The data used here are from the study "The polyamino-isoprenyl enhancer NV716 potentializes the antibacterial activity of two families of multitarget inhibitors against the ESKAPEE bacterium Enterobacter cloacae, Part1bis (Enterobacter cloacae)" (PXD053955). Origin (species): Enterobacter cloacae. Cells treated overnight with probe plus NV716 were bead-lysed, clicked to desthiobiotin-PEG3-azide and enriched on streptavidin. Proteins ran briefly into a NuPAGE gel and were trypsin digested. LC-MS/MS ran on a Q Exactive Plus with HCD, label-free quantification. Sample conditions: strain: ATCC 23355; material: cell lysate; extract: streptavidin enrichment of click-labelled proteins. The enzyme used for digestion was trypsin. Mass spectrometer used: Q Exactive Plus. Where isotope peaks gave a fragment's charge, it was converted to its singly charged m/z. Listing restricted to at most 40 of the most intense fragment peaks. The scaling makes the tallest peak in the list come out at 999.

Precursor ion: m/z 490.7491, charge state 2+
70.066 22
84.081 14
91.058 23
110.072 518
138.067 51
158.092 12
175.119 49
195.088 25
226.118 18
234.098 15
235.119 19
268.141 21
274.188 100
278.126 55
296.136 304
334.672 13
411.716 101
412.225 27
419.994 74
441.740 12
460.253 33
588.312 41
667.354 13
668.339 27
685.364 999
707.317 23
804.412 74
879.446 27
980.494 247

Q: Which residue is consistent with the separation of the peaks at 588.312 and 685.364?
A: The spacing of 97.052 matches proline (P), whose residue mass is 97.053.

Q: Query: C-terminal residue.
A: Arginine (R)

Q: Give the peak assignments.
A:
175.119 → y1 +R
274.188 → y2 +V
460.253 → y4 +GE
588.312 → y5 +Q
685.364 → y6 +P
411.716 → y7^2 +H
879.446 → y8 +G
296.136 → b3 +TGH
707.317 → b7
158.092 → y1-NH3
667.354 → y6-H2O
668.339 → y6-NH3
334.672 → y6-NH3^2
804.412 → y7-H2O
278.126 → b3-H2O
268.141 → a3
980.494 → p
195.088 → internal-GH
226.118 → internal-PQ
235.119 → internal-HP
70.066 → imm. P
110.072 → imm. H

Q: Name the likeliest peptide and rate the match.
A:
1. TGHPQGEVR: 99%